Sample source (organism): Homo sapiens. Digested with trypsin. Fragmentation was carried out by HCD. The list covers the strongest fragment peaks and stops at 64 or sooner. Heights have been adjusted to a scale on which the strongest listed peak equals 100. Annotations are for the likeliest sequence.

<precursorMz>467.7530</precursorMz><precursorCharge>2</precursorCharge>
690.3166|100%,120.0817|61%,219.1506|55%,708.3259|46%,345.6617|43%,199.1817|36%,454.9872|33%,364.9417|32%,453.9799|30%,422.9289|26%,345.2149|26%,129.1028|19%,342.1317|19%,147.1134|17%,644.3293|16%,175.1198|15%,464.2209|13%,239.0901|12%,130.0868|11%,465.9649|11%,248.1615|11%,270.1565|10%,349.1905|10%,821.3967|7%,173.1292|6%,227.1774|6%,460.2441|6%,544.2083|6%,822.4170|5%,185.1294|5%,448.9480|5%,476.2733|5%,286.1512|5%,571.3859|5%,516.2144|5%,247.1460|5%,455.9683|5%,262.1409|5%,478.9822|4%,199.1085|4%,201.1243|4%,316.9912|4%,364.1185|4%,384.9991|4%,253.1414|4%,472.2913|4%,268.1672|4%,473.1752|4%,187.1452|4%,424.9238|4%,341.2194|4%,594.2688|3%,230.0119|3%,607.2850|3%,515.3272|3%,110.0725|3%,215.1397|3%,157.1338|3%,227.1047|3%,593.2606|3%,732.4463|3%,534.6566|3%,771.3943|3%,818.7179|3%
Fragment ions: 147.11 -> y1 | 248.16 -> y2 | 345.21 -> y3 | 460.24 -> y4 | 607.29 -> y5 | 708.33 -> y6 | 227.18 -> b2 | 129.10 -> y1-H2O | 130.09 -> y1-NH3 | 644.33 -> y6-CH4SO | 690.32 -> y6-H2O | 345.66 -> y6-H2O^2 | 199.18 -> a2 | 364.12 -> TM[+15.9949]D internal
Candidate sequences:
1) LLTM[+15.9949]DPTK - firm
Modified residues: oxidation on M4
Elemental formula: C40H71N9O14S
Error: +7.8 ppm
Bonds covered: 6 of 7
Source protein: Cyclin-dependent kinase 19 (CDK19, Q9BWU1)
Organism: Homo sapiens
Measured neutral mass: 933.491 Da
Order not shown by the fragments: none